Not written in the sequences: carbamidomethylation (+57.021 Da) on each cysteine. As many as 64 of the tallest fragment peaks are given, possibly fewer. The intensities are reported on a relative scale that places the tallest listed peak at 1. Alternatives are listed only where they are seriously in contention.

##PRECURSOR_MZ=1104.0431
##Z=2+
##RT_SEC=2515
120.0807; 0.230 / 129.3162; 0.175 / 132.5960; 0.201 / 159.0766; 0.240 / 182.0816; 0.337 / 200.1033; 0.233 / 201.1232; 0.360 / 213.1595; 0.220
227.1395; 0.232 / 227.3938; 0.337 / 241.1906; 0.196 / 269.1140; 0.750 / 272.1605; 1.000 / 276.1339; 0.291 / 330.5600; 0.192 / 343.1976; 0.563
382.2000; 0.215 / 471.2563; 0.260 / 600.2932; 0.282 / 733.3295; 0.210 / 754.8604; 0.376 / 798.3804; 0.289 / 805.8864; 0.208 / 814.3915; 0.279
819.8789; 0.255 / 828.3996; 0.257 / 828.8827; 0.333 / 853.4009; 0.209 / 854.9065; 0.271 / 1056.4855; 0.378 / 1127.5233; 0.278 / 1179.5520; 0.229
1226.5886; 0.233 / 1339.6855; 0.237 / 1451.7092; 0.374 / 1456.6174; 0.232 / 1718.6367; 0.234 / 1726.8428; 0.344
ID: SALAQEATQQHGTQGFAVLSY
Confidence in the match: 0.99
Mods: none; Elemental formula: C96H147N27O33; Calculated mass: 2206.0655 Da; Error: +2.8 ppm; Explained intensity: 59%; Cleavages seen: 12 of 20; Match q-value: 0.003; Protein: Nickel-responsive regulator (nikR, P0A6Z8); Position in protein: 38-58; Specificity: one end was not made by the enzyme
Assignments:
b3+	272.1605
y2+	269.1140
b4+	343.1976
b15++	754.8604
b14+	1451.7092
int(LS)	201.1232
b17+	1726.8428
y1+	182.0816
int(GFA)	276.1339
b6+	600.2932
b17-H2O++	854.9065
b5+	471.2563
b16++	828.3996
b16-NH3++	819.8789
b2+	159.0766
int(AQ)	200.1033
Imm-F	120.0807
int(VL)	213.1595
y3+	382.2000

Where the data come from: Species in the dataset: Escherichia coli and Saccharomyces cerevisiae. Digested with trypsin. The instrument was Orbitrap Exploris 480, and the fragmentation method was HCD.